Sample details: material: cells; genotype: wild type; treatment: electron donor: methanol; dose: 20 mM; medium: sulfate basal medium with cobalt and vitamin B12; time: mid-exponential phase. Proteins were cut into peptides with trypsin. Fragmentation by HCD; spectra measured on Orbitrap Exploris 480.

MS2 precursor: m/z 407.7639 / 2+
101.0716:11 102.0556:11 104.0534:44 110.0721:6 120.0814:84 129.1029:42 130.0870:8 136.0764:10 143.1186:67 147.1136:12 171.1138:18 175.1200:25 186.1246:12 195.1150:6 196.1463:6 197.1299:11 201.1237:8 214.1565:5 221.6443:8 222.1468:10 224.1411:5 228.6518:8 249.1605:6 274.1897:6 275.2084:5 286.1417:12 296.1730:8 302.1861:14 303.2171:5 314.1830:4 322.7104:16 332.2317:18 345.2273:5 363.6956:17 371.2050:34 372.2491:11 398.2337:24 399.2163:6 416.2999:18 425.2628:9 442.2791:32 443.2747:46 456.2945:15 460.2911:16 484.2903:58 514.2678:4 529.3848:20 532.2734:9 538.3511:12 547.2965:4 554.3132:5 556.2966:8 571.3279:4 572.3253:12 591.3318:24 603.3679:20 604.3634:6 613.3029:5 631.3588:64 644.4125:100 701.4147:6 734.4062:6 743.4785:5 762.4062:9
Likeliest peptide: AVDILKR
Confidence: 85%
Alternatives: VAEVLRK (confidence 10%)
Different peptides fit this precursor.
PTMs: none | Elemental formula: C36H67N11O10 | Theoretical neutral mass: 813.5072 Da | Error: +7.4 ppm | Bond coverage: 6 of 6 | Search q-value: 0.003 | Precursor neutral mass: 813.513 Da
Assignments, assuming the first:
- 143.1186: a2
- 171.1138: b2
- 175.1200: y1
- 286.1417: b3
- 303.2171: y2
- 322.7104: y5++
- 416.2999: y3
- 529.3848: y4
- 644.4125: y5
- 743.4785: y6
Probable second peptide in the scan: VRDLFMQGKK (3+), giving y1 147.1136, y2 275.2084, y3 332.2317, b3 371.2050, y4 460.2911, b4 484.2903, y5 591.3318, b5 631.3588, b6 762.4062